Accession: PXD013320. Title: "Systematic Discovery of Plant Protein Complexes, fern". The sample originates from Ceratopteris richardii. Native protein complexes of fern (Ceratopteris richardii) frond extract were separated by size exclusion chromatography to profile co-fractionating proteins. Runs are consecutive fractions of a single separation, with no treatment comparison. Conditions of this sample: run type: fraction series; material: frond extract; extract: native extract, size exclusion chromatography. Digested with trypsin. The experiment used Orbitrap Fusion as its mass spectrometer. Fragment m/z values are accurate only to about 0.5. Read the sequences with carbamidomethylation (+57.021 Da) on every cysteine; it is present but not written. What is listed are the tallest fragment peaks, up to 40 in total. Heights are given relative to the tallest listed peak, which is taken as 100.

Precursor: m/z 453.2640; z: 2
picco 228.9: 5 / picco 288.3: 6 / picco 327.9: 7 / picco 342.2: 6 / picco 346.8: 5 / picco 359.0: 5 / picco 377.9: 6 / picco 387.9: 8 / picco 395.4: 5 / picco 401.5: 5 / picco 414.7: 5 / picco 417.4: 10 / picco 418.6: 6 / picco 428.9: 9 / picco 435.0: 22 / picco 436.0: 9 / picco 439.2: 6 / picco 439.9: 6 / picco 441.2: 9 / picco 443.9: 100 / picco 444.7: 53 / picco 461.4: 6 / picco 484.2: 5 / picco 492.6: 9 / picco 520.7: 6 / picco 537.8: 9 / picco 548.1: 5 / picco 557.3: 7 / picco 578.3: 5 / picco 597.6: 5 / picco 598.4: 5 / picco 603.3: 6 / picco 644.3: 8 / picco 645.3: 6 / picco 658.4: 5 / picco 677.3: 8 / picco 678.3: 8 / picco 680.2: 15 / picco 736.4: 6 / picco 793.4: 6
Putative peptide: AGAGALHVPI
Assignment confidence: 98%
Modifications: none | Chemical formula: C41H68N12O11 | Mass error: +0.4 ppm | Matched intensity: 28% | Bond coverage: 2 of 9 | Protein: Glycosyltransferase (KP509_26G062800, A0A8T2RLB1) | Protein positions: 492-501 | Observed mass: 904.513 Da | Stretches of unproven order: A1-L6, H7-V8, P9-I10
Interpreted peaks: 441.2 is b6; 443.9 is precursor-H2O++; 677.3 is b8